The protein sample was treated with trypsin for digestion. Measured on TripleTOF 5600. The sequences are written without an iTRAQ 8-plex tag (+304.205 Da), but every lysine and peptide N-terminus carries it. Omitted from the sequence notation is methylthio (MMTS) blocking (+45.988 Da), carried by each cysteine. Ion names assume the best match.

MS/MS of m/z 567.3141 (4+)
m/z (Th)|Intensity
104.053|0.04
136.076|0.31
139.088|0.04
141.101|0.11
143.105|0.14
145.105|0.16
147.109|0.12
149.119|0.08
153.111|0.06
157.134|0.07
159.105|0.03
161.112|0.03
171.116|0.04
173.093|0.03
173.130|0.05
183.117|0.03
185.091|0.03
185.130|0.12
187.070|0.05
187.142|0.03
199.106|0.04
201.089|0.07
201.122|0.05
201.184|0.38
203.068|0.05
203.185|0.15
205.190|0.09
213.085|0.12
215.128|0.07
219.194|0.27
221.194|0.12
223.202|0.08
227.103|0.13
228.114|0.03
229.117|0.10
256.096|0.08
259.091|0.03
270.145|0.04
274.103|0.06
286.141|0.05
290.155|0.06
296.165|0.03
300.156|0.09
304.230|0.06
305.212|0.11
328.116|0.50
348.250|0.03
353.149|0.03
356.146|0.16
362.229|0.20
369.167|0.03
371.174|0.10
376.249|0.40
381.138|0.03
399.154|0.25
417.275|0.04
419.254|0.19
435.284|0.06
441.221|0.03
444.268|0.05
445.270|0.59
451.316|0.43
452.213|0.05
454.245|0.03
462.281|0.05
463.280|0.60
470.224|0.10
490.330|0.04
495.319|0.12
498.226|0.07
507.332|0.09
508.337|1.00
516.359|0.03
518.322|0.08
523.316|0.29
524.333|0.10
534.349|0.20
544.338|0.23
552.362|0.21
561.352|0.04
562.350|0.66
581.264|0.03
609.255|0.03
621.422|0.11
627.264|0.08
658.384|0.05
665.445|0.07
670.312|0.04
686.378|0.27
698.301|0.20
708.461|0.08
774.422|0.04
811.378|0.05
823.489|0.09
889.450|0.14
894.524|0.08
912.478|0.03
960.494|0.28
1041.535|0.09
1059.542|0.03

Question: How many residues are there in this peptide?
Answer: A total of 17 residues.

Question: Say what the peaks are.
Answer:
451.316 y1 +K
508.337 y2 +G
621.422 y3 +L
708.461 y4 +S
823.489 y5 +D
894.524 y6 +A
362.229 b1 +G
463.280 b2 +T
562.350 b3 +V
774.422 b5 +PD
889.450 b6 +D
960.494 b7 +A
1059.542 b8 +V
490.330 y2-H2O
445.270 b2-H2O
544.338 b3-H2O
1041.535 b8-H2O
435.284 a2
534.349 a3
274.103 int ADS
286.141 int DAV
300.156 int AVE
328.116 int PDD
627.264 int PDDAVE
305.212 cleaved tag

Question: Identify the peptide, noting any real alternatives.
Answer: GTVPDDAVEALADSLGK
Probability: 99%
Next best: none close

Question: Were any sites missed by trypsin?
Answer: There are none.

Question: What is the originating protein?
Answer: Calpastatin (CAST, P20810), residues 427 to 443.

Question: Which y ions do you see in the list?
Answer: y1, y2, y3, y4, y5 and y6.